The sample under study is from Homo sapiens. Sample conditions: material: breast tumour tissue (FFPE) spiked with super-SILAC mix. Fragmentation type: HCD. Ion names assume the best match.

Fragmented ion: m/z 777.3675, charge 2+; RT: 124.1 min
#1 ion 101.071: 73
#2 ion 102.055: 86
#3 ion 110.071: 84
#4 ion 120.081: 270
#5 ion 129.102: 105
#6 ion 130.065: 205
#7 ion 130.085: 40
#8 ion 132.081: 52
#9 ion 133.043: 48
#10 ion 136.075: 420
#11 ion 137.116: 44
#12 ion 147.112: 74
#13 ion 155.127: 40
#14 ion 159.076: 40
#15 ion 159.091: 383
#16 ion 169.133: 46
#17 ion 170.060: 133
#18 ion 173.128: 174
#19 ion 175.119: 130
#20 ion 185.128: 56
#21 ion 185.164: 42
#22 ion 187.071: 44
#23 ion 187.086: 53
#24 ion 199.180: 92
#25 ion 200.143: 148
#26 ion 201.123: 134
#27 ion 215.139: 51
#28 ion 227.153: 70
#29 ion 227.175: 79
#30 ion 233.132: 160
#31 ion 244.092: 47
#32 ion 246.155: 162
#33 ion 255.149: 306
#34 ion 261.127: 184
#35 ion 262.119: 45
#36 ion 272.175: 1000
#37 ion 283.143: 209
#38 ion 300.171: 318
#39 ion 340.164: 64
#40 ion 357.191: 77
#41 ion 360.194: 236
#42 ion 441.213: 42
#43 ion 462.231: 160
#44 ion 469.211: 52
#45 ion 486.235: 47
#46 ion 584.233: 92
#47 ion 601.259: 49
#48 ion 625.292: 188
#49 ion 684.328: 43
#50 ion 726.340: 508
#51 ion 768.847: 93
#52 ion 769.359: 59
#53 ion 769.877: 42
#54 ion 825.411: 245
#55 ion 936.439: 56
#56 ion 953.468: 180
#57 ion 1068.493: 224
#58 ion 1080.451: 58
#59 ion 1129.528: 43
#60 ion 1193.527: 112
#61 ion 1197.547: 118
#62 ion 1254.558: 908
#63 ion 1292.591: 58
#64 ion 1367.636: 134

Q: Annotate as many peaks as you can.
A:
272.175: a2
1254.558: y11
726.340: y6
136.075: imm. Y
159.091: imm. W
300.171: b2
825.411: y7
1068.493: y9
625.292: y5
953.468: y8
173.128: int. VT-28
246.155: y2
462.231: y4
201.123: int. VT
1367.636: y12
175.119: y1
1197.547: y10
768.847: precursor-17(2+)
102.055: imm. E
357.191: b3
101.071: imm. Q
936.439: y8-17
601.259: b5
486.235: b4
244.092: int. DQ
187.071: int. GE
684.328: y12(2+)
159.076: int. GE-28

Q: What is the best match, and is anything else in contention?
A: WLGEDQVTYSEAR, probability 0.99

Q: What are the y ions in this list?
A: y1, y2, y4, y5, y6, y7, y8, y9, y10, y11 and y12.

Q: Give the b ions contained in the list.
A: b2, b3, b4 and b5.

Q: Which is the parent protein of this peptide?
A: C-type mannose receptor 2 (MRC2, Q9UBG0), residues 534 to 546.

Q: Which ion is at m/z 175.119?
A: m/z 175.119 is due to y1, that is, the last residue (R), charge 1+.